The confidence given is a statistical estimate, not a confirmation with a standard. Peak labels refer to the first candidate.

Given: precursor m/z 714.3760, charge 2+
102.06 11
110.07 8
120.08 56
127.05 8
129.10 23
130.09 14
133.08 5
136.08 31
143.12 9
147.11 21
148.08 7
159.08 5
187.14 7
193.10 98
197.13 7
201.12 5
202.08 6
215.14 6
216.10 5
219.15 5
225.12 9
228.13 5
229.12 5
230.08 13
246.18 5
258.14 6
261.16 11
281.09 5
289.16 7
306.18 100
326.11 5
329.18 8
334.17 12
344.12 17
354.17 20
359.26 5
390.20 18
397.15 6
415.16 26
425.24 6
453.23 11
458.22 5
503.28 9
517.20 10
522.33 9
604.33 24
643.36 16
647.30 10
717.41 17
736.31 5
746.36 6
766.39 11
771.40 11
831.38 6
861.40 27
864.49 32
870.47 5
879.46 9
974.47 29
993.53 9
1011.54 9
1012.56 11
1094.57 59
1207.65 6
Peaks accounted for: 102.06 is imm E, 129.10 is y1-H2O, 130.09 is y1-NH3, 136.08 is imm Y, 147.11 is y1, 187.14 is int. LT-CO, 193.10 is a1, 197.13 is int. LT-H2O, 215.14 is int. LT, 216.10 is int. TN, 228.13 is int. NI, 246.18 is y2, 306.18 is a2, 329.18 is int. LTN, 334.17 is b2, 359.26 is y3, 458.22 is int. TNIE, 522.33 is y4, 604.33 is y10++, 766.39 is y6, 993.53 is y8, 1094.57 is y9, 1207.65 is y10
Top hit: [+57.0215]-YLTNIEDYIVK - 80% / something unlisted - 20%
Neutral mass: 1426.737 Da

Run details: Species of origin: Flavobacterium johnsoniae. Experimental condition: strain: CJ1827 (streptomycin-resistant derivative of ATCC 17061); material: cell lysate; medium: Casitone Yeast Extract (CYE); extract: anti-GFP co-immunoprecipitation after DSSO cross-linking. The protease used was trypsin. Instrument | Q Exactive Plus. These are deconvoluted peaks, so an ion of higher charge, the precursor included, can appear at its 1+ m/z.